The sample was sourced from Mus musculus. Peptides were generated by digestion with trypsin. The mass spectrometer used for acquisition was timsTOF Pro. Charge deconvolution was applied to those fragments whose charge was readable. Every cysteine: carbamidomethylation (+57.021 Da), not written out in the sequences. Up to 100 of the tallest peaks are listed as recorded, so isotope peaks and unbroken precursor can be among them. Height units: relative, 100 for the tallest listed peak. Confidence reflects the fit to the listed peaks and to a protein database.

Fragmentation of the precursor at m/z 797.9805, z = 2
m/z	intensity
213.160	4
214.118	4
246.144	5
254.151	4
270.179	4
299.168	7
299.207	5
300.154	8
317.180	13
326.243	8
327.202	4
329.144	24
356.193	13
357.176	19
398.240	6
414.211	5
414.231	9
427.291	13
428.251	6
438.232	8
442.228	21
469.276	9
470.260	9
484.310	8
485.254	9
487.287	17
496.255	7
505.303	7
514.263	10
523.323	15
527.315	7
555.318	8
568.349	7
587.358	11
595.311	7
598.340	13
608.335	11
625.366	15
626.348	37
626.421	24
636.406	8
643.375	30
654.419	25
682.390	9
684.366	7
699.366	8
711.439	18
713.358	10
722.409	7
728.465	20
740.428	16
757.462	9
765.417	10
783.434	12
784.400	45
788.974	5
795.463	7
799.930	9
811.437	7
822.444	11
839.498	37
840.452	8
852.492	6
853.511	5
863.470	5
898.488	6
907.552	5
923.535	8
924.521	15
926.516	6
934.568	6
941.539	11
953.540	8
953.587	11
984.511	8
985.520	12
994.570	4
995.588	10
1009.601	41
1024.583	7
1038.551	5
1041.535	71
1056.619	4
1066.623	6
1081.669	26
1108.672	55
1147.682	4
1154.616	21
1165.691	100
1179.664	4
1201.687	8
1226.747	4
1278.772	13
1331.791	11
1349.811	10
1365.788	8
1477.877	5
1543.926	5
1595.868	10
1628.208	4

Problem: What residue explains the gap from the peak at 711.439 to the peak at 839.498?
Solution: A gap of 128.059 fits glutamine (Q), residue mass 128.059.

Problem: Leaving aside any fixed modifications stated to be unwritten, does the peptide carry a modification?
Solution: Negative.

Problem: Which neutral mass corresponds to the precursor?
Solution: 1593.946 Da = 2 × (m/z − 1.00728).

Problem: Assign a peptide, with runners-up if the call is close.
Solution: VLITGGLGQLGVGLANL
Posterior probability: 99%

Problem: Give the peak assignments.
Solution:
* 1165.691 = b13
* 1108.672 = b12
* 1009.601 = b11
* 626.348 = y7-NH3
* 839.498 = b9
* 643.375 = y7
* 654.419 = b7
* 626.421 = a7
* 711.439 = b8
* 487.287 = y5
* 523.323 = b6-H2O
* 924.521 = y10-NH3
* 427.291 = b4
* 317.180 = y3
* 356.193 = internal GLGQ
* 1278.772 = b14
* 1331.791 = b15-H2O
* 941.539 = y10
* 1349.811 = b15
* 470.260 = y5-NH3
* 300.154 = y3-NH3
* 636.406 = b7-H2O
* 484.310 = b5
* 326.243 = b3
* 934.568 = b10-H2O
* 398.240 = internal QLGV
* 788.974 = precursor-H2O²⁺
* 1477.877 = y16-H2O
* 246.144 = y2
* 327.202 = internal LGVG
* 214.118 = internal GVG
* 213.160 = b2
* 1147.682 = b13-H2O
* 270.179 = internal LGV